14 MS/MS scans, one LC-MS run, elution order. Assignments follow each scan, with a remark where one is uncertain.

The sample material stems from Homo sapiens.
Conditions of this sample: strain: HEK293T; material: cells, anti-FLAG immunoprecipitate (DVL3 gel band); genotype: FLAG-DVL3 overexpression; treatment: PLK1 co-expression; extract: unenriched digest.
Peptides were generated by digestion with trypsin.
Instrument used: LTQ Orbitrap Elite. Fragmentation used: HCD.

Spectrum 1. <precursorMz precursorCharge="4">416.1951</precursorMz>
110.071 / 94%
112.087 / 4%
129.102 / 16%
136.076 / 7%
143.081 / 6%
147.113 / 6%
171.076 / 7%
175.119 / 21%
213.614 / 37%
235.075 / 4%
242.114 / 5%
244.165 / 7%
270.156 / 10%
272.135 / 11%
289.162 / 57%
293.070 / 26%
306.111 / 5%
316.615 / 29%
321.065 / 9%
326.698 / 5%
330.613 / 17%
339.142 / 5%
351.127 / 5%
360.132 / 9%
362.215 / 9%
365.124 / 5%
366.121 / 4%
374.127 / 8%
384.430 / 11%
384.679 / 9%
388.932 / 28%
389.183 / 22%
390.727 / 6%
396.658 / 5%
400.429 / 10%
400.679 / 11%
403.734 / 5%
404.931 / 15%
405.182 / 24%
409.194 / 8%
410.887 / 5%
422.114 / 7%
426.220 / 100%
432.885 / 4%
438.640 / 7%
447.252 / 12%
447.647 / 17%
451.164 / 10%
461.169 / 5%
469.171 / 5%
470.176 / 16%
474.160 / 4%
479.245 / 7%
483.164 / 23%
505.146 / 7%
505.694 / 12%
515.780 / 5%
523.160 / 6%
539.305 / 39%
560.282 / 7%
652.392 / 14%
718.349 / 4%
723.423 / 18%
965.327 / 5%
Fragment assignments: 175.12 is y1, 289.16 is y2, 426.22 is y3, 213.61 is y3^2+, 539.31 is y4, 270.16 is y4^2+, 652.39 is y5, 326.70 is y5^2+, 723.42 is y6, 362.22 is y6^2+, 479.25 is y8^2+, 432.89 is y11^3+, 366.12 is b2, 396.66 is b6^2+, 470.18 is b7^2+, 505.69 is b8^2+, 272.14 is y2-NH3, 409.19 is y3-NH3, 447.25 is y8-CH4SO^2+, 461.17 is b7-H2O^2+, 235.08 is internal SM[+15.9949], 306.11 is internal SM[+15.9949]A, 110.07 is imm. H, 112.09 is imm. R-NH3
Sequence: C[+125.0477]HTTHSM[+15.9949]ALIHNR - 90%
Species: Homo sapiens

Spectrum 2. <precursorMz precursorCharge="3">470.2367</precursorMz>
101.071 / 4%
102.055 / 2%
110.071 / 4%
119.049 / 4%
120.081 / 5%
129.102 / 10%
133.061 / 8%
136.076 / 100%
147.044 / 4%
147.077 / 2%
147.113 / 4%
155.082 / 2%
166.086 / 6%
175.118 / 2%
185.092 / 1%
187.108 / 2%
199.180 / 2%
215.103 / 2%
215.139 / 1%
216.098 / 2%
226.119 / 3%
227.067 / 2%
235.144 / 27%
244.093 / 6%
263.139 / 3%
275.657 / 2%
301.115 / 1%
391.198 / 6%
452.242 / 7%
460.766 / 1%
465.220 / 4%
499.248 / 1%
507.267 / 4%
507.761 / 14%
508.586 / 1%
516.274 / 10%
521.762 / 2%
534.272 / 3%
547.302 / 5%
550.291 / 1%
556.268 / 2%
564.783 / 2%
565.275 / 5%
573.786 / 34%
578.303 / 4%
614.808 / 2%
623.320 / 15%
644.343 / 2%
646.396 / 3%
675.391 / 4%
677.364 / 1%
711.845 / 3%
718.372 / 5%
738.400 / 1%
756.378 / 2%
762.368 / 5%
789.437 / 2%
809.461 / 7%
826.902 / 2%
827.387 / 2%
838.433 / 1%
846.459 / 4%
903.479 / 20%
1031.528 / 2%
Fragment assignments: 147.11 is y1, 516.27 is y8^2+, 573.79 is y9^2+, 623.32 is y10^2+, 263.14 is b2, 129.10 is y1-H2O, 507.27 is y8-H2O^2+, 507.76 is y8-NH3^2+, 564.78 is y9-H2O^2+, 565.28 is y9-NH3^2+, 614.81 is y10-NH3^2+, 235.14 is a2, 187.11 is internal VD-CO, 215.10 is internal VD, 136.08 is imm. Y
Sequence: YVDNNRSNWLK - 90%
Molecular formula: C62H93N19O19; Species: Homo sapiens; Order not fixed by the main ion series: N4-L10

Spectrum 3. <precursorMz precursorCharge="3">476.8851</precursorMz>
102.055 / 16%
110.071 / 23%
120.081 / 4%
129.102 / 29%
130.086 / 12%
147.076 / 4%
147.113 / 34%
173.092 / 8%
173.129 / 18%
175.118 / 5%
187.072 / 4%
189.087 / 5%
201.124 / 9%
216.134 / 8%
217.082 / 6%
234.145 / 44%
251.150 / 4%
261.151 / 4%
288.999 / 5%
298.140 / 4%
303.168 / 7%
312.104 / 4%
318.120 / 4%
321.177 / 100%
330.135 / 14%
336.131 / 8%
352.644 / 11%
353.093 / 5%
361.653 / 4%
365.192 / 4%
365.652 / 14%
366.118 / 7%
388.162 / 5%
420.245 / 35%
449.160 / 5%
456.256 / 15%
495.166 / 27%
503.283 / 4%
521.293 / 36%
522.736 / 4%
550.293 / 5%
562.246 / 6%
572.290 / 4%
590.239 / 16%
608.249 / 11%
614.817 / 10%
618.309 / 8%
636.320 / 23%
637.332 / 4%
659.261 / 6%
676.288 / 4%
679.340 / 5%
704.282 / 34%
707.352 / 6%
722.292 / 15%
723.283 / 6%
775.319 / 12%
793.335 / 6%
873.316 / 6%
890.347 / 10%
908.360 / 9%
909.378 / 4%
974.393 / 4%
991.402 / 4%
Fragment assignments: 147.11 is y1, 234.15 is y2, 321.18 is y3, 420.25 is y4, 521.29 is y5, 261.15 is y5^2+, 636.32 is y6, 707.35 is y7, 495.17 is b3, 608.25 is b4, 722.29 is b5, 361.65 is b5^2+, 793.34 is b6, 908.36 is b7, 129.10 is y1-H2O, 130.09 is y1-NH3, 216.13 is y2-H2O, 303.17 is y3-H2O, 503.28 is y5-H2O, 618.31 is y6-H2O, 590.24 is b4-H2O, 704.28 is b5-H2O, 352.64 is b5-H2O^2+, 775.32 is b6-H2O, 388.16 is b6-H2O^2+, 890.35 is b7-H2O, 991.40 is b8-H2O, 102.06 is a1, 173.13 is internal TV-CO, 187.07 is internal AD, 189.09 is internal DT-CO, 201.12 is internal TV, 217.08 is internal DT, 251.15 is internal HL, 365.19 is internal HLN, 110.07 is imm. H
Sequence: EC[+125.0477]HLNADTVSSK - 90%
Species: Homo sapiens

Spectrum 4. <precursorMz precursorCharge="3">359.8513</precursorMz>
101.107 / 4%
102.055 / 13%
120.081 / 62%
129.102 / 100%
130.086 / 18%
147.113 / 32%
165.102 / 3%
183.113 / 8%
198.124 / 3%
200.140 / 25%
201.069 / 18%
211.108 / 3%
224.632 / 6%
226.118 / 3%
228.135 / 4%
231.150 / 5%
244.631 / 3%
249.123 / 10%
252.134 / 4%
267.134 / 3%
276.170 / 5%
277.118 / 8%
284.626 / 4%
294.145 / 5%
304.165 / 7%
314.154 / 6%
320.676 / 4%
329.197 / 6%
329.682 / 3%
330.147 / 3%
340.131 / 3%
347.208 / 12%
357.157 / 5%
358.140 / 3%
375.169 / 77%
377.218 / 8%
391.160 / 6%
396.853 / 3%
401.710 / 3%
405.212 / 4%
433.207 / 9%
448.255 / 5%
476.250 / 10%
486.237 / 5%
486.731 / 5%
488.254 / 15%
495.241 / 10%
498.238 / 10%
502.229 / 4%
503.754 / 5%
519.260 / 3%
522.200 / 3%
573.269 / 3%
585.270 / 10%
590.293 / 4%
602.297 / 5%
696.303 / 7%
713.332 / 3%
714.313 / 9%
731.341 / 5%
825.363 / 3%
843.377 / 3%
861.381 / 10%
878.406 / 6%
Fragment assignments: 147.11 is y1, 375.17 is y2, 488.25 is y3, 244.63 is y3^2+, 602.30 is y4, 731.34 is y5, 878.41 is y6, 503.75 is y7^2+, 200.14 is b2, 347.21 is b3, 476.25 is b4, 590.29 is b5, 129.10 is y1-H2O, 130.09 is y1-NH3, 357.16 is y2-H2O, 358.14 is y2-NH3, 585.27 is y4-NH3, 713.33 is y5-H2O, 714.31 is y5-NH3, 861.38 is y6-NH3, 495.24 is y7-NH3^2+, 183.11 is b2-NH3, 329.20 is b3-H2O, 165.10 is b3-H2O^2+, 573.27 is b5-NH3, 448.26 is a4, 228.14 is internal NL, 249.12 is internal FE-CO, 276.17 is internal KF, 277.12 is internal FE, 391.16 is internal FEN, 405.21 is internal KFE, 519.26 is internal KFEN, 101.11 is imm. K, 102.06 is imm. E, 120.08 is imm. F
Sequence: AKFENLC[+125.0477]K - 90%

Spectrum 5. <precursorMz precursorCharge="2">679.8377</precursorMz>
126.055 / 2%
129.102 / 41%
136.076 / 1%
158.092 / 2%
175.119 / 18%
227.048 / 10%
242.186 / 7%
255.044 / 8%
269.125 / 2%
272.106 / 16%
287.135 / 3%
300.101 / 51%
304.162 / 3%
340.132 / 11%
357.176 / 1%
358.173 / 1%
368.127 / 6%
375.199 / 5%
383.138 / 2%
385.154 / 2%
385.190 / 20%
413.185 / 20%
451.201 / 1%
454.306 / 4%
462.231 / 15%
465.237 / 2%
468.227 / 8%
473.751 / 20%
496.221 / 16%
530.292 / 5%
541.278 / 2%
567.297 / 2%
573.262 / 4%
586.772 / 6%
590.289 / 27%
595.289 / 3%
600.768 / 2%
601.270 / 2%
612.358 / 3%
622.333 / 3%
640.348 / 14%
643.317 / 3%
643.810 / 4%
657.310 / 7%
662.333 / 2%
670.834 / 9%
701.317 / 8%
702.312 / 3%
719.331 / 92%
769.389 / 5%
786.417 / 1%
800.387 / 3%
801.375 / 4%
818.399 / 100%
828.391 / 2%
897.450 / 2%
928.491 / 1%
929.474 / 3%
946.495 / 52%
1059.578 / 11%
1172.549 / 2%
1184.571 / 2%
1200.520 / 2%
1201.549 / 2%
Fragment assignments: 175.12 is y1, 304.16 is y2, 375.20 is y3, 462.23 is y4, 590.29 is y5, 719.33 is y6, 818.40 is y7, 946.50 is y8, 473.75 is y8^2+, 1059.58 is y9, 530.29 is y9^2+, 300.10 is b2, 413.19 is b3, 541.28 is b4, 640.35 is b5, 769.39 is b6, 897.45 is b7, 1184.57 is b10, 158.09 is y1-NH3, 287.14 is y2-NH3, 358.17 is y3-NH3, 573.26 is y5-NH3, 701.32 is y6-H2O, 800.39 is y7-H2O, 801.38 is y7-NH3, 928.49 is y8-H2O, 929.47 is y8-NH3, 465.24 is y8-NH3^2+, 622.33 is b5-H2O, 272.11 is a2, 385.19 is a3, 612.36 is a5, 670.83 is prec-H2O^2+, 242.19 is internal IK, 357.18 is internal VEQ
Sequence: C[+125.0477]AIKVEQSAER - 90%

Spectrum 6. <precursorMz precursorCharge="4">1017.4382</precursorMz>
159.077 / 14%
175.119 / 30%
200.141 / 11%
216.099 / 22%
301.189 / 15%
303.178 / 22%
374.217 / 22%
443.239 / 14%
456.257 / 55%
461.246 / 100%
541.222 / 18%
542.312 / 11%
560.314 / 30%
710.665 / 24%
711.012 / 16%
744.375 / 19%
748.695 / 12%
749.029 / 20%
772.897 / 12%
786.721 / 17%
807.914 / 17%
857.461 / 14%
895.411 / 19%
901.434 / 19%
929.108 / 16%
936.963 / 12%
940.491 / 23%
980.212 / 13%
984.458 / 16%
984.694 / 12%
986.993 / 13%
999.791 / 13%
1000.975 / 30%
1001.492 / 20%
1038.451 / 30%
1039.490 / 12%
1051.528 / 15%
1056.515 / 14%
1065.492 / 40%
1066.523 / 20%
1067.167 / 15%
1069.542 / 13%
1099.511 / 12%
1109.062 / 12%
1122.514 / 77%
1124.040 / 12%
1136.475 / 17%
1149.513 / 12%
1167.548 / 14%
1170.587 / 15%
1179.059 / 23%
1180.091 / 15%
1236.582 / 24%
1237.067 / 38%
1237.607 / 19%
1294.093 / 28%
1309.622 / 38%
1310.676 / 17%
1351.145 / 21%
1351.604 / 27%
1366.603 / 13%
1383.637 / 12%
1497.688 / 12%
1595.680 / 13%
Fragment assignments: 175.12 is y1, 303.18 is y2, 374.22 is y3, 461.25 is y4, 560.31 is y5, 159.08 is b2, 216.10 is b3, 744.38 is b8, 1309.62 is b13, 1000.98 is b21^2+, 1065.49 is b22^2+, 710.67 is b22^3+, 1122.51 is b23^2+, 1179.06 is b24^2+, 1236.58 is b25^2+, 443.24 is y4-H2O, 542.31 is y5-H2O, 857.46 is y8-H3PO4, 1038.45 is y9-H3PO4
Sequence: TGGIGDSRPPSFHPHAGGGSQENLDNDTET[+79.9663]DS[+79.9663]LVSAQR - 55%; or TGGIGDSRPPSFHPHAGGGSQENLDNDT[+79.9663]ETDS[+79.9663]LVSAQR - 25%; or TGGIGDSRPPSFHPHAGGGSQENLDNDTET[+79.9663]DSLVS[+79.9663]AQR - 5%

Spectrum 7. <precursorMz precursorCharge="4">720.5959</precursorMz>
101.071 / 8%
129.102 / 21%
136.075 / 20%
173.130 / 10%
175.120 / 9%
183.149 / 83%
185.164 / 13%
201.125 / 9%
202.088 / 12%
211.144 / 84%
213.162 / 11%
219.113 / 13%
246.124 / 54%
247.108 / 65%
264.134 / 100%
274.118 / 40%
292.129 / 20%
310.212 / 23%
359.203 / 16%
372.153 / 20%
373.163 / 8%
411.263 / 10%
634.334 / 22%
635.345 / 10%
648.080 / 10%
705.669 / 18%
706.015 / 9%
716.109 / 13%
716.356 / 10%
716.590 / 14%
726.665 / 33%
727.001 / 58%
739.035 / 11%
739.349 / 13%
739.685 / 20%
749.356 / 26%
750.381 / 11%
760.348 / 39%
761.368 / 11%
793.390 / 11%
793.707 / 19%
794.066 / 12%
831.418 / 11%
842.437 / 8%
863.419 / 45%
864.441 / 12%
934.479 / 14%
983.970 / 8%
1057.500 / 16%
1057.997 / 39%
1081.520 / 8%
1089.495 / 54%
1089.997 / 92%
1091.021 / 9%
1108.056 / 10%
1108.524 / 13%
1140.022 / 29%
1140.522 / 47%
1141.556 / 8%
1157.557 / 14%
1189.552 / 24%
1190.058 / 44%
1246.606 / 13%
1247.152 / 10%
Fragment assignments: 175.12 is y1, 359.20 is y3, 634.33 is y5, 749.36 is y6, 934.48 is y8, 1089.50 is y18^2+, 726.67 is y18^3+, 1140.02 is y19^2+, 760.35 is y19^3+, 1189.55 is y20^2+, 863.42 is y22^3+, 292.13 is b2, 1157.56 is y20-CH4SO^2+, 274.12 is b2-H2O, 372.15 is b3-NH3, 1057.50 is b18-NH3^2+, 101.07 is a1, 264.13 is a2, 310.21 is internal PLV, 411.26 is internal PLVT, 136.08 is imm. Y, 727.00 is y18^3+ isotope, 1058.00 is b18-NH3^2+ isotope, 1090.00 is y18^2+ isotope, 1140.52 is y19^2+ isotope, 1190.06 is y20^2+ isotope
Sequence: QYPLVTPNEERNVM[+15.9949]EEGKDFQPSR - 90%
Molecular formula: C123H191N35O43S; Species: Homo sapiens; Order not fixed by the main ion series: Q1-Y2, P3-L4, P7-E16, G17-K18, F20-Q21, P22-S23

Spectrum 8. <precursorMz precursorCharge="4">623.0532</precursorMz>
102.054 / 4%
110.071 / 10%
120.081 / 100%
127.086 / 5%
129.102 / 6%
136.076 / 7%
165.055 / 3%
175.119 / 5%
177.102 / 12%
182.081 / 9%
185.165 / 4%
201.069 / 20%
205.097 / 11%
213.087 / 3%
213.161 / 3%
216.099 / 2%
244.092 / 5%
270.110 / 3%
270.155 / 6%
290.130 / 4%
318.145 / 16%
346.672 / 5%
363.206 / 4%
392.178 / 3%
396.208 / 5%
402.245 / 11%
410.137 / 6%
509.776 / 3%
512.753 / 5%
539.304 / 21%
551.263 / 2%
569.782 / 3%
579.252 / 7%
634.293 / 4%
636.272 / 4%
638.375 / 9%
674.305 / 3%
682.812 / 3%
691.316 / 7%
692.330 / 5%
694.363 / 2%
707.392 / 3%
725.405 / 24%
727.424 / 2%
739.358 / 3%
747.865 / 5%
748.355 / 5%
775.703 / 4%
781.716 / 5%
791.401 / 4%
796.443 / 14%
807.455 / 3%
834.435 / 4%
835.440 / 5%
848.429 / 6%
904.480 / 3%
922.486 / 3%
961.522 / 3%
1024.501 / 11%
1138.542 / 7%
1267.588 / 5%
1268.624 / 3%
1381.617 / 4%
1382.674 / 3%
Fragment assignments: 175.12 is y1, 402.25 is y3, 539.30 is y4, 270.16 is y4^2+, 638.38 is y5, 725.41 is y6, 363.21 is y6^2+, 796.44 is y7, 1024.50 is y8, 512.75 is y8^2+, 1138.54 is y9, 1267.59 is y10, 634.29 is y10^2+, 1381.62 is y11, 691.32 is y11^2+, 747.87 is y12^2+, 205.10 is b2, 392.18 is b7^2+, 707.39 is y6-H2O, 682.81 is y11-NH3^2+, 177.10 is a2, 185.17 is internal LV-CO, 213.09 is internal PD, 213.16 is internal LV, 216.10 is internal NE-CO, 244.09 is internal NE, 270.11 is internal GPD, 579.25 is internal PDTQH, 102.05 is imm. E, 110.07 is imm. H, 120.08 is imm. F
Sequence: FGPDTQHLVLNENC[+125.0477]ASVHNLR - 90%
Species: Homo sapiens

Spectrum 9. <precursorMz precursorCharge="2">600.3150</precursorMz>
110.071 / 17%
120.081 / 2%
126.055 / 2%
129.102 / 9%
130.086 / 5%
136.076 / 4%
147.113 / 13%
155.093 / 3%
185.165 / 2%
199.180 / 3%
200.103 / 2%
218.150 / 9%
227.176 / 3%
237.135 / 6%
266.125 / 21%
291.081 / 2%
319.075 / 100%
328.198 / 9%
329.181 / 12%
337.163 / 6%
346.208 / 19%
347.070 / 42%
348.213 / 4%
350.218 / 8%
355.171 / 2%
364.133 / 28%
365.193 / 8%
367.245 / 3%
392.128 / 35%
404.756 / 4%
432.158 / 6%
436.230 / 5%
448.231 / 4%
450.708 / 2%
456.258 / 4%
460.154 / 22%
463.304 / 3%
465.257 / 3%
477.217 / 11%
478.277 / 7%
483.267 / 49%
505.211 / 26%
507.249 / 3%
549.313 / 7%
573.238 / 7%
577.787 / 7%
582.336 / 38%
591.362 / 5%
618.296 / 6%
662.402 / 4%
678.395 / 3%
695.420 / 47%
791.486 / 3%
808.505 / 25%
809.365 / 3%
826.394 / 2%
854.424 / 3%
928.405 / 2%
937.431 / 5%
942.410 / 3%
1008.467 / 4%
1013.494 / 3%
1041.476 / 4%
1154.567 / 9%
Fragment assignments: 147.11 is y1, 218.15 is y2, 346.21 is y3, 483.27 is y4, 582.34 is y5, 695.42 is y6, 348.21 is y6^2+, 808.51 is y7, 404.76 is y7^2+, 392.13 is b2, 505.21 is b3, 618.30 is b4, 854.42 is b6, 129.10 is y1-H2O, 130.09 is y1-NH3, 328.20 is y3-H2O, 329.18 is y3-NH3, 465.26 is y4-H2O, 678.40 is y6-NH3, 364.13 is a2, 477.22 is a3, 199.18 is internal LL-CO, 200.10 is internal QA, 227.18 is internal LL, 237.14 is internal VH, 266.13 is internal HQ, 337.16 is internal HQA, 350.22 is internal LVH, 365.19 is internal VHQ, 436.23 is internal VHQA, 463.30 is internal LLVH, 478.28 is internal LVHQ, 110.07 is imm. H, 136.08 is imm. Y
Sequence: C[+125.0477]YLLVHQAK - 90%
Species: Homo sapiens

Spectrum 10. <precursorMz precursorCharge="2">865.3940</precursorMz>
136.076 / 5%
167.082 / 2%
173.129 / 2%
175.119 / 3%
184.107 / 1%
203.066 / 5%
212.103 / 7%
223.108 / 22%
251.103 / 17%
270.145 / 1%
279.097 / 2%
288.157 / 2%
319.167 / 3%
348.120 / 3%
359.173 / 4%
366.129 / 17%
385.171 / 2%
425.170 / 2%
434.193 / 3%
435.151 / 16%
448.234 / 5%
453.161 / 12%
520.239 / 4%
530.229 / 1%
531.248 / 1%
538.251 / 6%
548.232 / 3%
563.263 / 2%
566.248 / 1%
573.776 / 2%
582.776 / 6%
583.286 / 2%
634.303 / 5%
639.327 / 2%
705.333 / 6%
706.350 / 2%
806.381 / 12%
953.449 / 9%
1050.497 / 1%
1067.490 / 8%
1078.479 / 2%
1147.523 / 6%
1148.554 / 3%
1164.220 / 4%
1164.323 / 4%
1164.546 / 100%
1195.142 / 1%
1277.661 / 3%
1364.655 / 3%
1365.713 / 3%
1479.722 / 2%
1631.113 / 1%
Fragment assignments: 175.12 is y1, 566.25 is y4, 1164.55 is b10, 582.78 is b10^2+, 573.78 is y9-H2O^2+, 548.23 is b5-H2O, 1147.52 is b10-NH3
Sequence: KAGT[+79.9663]QIENIEEDFR - 40%

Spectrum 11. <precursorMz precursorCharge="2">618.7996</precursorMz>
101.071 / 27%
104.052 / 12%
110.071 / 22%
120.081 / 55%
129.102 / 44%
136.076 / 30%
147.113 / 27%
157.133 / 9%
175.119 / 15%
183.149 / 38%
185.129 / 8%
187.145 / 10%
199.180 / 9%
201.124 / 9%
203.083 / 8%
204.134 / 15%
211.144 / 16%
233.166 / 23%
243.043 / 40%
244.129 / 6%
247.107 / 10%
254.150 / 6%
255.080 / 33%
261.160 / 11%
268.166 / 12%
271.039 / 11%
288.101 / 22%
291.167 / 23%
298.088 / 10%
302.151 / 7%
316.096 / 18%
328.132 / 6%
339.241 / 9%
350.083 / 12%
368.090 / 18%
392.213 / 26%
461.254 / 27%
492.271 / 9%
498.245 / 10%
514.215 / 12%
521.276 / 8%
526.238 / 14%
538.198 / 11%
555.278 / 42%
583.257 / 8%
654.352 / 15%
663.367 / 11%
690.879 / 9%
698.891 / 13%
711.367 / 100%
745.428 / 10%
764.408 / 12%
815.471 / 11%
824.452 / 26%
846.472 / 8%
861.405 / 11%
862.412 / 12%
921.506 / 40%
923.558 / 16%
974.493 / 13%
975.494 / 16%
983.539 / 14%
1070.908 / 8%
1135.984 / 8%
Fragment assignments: 147.11 is y1, 204.13 is y2, 291.17 is y3, 392.21 is y4, 555.28 is y5, 654.35 is y6, 711.37 is y7, 824.45 is y8, 921.51 is y9, 461.25 is y9^2+, 316.10 is b2, 526.24 is b4, 583.26 is b5, 129.10 is y1-H2O, 298.09 is b2-H2O, 288.10 is a2, 268.17 is internal PIG, 136.08 is imm. Y
Sequence: C[+125.0477]SPIGVYTSGK - 90%
Species: Homo sapiens

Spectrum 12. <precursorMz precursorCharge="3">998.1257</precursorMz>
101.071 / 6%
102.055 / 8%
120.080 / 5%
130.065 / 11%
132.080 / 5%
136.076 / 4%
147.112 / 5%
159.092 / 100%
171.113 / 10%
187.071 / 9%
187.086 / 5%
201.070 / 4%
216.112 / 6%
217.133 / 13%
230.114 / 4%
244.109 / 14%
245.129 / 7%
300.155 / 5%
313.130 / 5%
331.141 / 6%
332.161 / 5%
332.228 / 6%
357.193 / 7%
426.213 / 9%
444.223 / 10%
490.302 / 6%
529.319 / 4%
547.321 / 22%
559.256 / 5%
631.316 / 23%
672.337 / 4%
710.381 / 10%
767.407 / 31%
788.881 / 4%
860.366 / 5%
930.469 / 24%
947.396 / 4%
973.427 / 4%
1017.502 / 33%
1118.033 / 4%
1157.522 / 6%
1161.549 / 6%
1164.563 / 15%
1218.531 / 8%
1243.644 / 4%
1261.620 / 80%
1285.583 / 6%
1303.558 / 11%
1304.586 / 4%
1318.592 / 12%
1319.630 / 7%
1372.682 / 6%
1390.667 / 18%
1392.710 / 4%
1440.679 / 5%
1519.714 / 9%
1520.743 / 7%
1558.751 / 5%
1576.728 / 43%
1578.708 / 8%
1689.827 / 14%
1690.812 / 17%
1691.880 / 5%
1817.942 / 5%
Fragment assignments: 147.11 is y1, 332.23 is y3, 490.30 is y5, 547.32 is y6, 710.38 is y7, 767.41 is y8, 930.47 is y9, 1017.50 is y10, 1164.56 is y11, 1261.62 is y12, 631.32 is y12^2+, 1390.67 is y13, 1519.71 is y14, 1576.73 is y15, 788.88 is y15^2+, 1689.83 is y16, 1218.53 is y22^2+, 1318.59 is y24^2+, 171.11 is b2, 357.19 is b3, 444.22 is b4, 672.34 is b6, 1303.56 is b11, 529.32 is y6-H2O, 426.21 is b4-H2O, 187.07 is internal GE, 216.11 is internal GW-CO, 217.13 is internal PF-CO, 230.11 is internal TQ, 244.11 is internal GW, 245.13 is internal PF, 300.16 is internal LGE, 313.13 is internal GWS-H2O, 331.14 is internal GWS, 332.16 is internal PFS, 101.07 is imm. Q, 102.06 is imm. E, 120.08 is imm. F, 136.08 is imm. Y, 159.09 is imm. W
Sequence: IGWSLDSC[+125.0477]STQLGEEPFSYGYGGTGKK - 90%
Species: Homo sapiens

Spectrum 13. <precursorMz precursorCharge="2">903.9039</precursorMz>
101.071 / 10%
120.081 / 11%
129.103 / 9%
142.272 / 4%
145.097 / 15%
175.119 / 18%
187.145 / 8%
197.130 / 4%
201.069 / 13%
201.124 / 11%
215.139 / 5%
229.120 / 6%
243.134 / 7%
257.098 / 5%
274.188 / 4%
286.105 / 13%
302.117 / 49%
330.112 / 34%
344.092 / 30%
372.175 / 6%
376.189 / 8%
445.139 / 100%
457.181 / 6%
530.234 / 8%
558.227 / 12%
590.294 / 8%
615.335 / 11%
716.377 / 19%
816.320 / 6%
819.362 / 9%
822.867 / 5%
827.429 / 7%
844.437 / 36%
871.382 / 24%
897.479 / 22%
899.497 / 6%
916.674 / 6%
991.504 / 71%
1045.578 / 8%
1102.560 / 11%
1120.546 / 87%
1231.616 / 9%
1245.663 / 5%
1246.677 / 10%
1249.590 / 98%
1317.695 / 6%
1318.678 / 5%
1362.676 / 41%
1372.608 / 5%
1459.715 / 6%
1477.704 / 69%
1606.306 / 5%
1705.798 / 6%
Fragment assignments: 175.12 is y1, 274.19 is y2, 615.34 is y4, 716.38 is y5, 844.44 is y6, 991.50 is y7, 1120.55 is y8, 1249.59 is y9, 1362.68 is y10, 1477.70 is y11, 330.11 is b2, 445.14 is b3, 558.23 is b4, 302.12 is a2, 201.12 is internal DL-CO, 215.14 is internal LE-CO, 229.12 is internal DL, 243.13 is internal LE, 344.09 is internal C[+125.0477]D, 372.18 is internal LEE, 101.07 is imm. Q, 120.08 is imm. F
Sequence: TC[+125.0477]DLEEFQTC[+125.0477]LVR - 90%
Species: Homo sapiens

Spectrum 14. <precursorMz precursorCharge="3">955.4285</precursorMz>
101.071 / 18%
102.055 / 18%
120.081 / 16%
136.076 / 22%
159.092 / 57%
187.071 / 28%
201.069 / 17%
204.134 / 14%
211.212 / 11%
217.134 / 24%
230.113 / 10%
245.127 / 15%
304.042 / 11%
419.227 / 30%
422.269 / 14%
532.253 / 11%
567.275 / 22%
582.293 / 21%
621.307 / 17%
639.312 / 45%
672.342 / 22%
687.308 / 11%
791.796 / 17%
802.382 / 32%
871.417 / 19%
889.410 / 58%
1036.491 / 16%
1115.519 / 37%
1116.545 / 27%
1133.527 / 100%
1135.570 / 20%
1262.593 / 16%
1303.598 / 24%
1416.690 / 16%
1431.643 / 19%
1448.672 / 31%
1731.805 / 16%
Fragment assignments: 204.13 is y2, 419.23 is y5, 582.29 is y6, 639.31 is y7, 802.38 is y8, 889.41 is y9, 1036.49 is y10, 1133.53 is y11, 567.28 is y11^2+, 1262.59 is y12, 1448.67 is y14, 672.34 is b6, 1303.60 is b11, 621.31 is y7-H2O, 871.42 is y9-H2O, 1115.52 is y11-H2O, 687.31 is y13-H2O^2+, 1431.64 is y14-NH3, 187.07 is internal GE, 101.07 is imm. Q, 102.06 is imm. E, 120.08 is imm. F, 136.08 is imm. Y, 159.09 is imm. W
Sequence: IGWSLDSC[+125.0477]STQLGEEPFSYGYGGTGK - 90%
Species: Homo sapiens